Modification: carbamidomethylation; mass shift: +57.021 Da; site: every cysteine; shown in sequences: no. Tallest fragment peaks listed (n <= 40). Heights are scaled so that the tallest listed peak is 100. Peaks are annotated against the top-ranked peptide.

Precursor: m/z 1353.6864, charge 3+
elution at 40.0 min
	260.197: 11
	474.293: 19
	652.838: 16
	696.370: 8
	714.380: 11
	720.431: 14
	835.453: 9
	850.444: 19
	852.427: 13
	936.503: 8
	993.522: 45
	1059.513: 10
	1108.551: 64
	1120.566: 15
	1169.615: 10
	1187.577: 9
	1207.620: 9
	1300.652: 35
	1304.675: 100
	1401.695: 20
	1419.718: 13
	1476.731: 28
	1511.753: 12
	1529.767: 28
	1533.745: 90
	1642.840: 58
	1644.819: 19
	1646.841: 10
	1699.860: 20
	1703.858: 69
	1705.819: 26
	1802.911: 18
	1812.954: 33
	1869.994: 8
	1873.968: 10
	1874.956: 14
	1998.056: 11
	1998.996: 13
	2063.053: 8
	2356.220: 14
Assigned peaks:
260.20,y2
474.29,y4
652.84,y12²⁺
720.43,y6
835.45,y7
850.44,b16²⁺
852.43,y17²⁺
936.50,y8
993.52,y9
1059.51,b10
1108.55,y10
1120.57,b22-NH3²⁺
1169.62,b23-H2O²⁺
1187.58,b11
1207.62,y11
1300.65,b12
1304.68,y12
1401.70,b13
1419.72,y13
1476.73,y14
1511.75,b14-H2O
1529.77,b14
1533.75,y15
1642.84,b15
1646.84,y16
1699.86,b16
1703.86,y17
1802.91,y18
1812.95,b17
1869.99,b18
1873.97,y19
1874.96,y19+i
1998.06,b19
2356.22,b23
Top hit: SGTLTYEAVHQLTQLGLGQSTAVGIGGDPVN(deam)GTDFVDVLK (confidence 99%)
Molecular formula: C178H284N46O62 | Theoretical neutral mass: 4058.0484 Da | Error: -2.7 ppm | Share of listed intensity explained: 91% | Cleavages seen: 26 of 39 | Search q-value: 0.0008 | Source protein: Succinate--CoA ligase [ADP-forming] subunit alpha (sucD, A0AAE6G0G7) | Precursor neutral mass: 4058.037 Da | Order not shown by the fragments: S1-H10, S20-T21, F35-V36, D37-V38, L39-K40

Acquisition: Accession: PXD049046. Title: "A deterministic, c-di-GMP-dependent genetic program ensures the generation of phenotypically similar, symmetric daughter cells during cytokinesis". Sample: Myxococcus xanthus. The protease used was trypsin. The peptide ions were fragmented by HCD; the mass spectrometer was Orbitrap Exploris 480.